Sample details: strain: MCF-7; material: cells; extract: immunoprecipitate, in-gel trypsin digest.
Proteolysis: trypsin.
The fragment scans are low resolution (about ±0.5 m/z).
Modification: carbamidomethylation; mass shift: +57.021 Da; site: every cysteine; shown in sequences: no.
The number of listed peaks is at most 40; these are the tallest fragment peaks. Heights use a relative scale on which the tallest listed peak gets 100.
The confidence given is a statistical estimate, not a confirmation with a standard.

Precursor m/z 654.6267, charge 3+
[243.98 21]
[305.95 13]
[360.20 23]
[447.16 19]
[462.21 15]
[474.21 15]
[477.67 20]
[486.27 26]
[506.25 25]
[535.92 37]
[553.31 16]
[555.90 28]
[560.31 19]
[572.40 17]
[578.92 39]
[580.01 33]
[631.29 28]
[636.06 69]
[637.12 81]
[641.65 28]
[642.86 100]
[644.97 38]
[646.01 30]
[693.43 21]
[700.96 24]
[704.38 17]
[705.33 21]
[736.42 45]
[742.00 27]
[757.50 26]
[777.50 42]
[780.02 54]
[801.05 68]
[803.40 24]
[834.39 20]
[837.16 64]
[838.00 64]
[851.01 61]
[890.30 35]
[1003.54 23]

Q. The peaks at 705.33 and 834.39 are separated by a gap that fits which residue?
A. The two peaks differ by 129.06; this matches glutamate (E), residue mass 129.04.

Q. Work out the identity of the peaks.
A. y2 +PK 243.98; y4 +AF 462.21; y6 +NE 705.33; y7 +E 834.39; y9 2+ +HV 535.92; y11 2+ +IS 636.06; y13 2+ +SN 736.42; y14 2+ +S 780.02; y15 2+ +D 837.16; b8 2+ 447.16; b4-NH3 474.21; b5-H2O 560.31; b9-H2O 2+ 506.25; b10-H2O 2+ 555.90; b13-H2O 2+ 742.00; b15-H2O 2+ 851.01

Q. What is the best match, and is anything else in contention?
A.
1. QCDSSNISHVENEAFPK | 99%

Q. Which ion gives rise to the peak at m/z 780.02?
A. m/z 780.02: y14 2+, the last 14 residues (SSNISHVENEAFPK), charge 2+.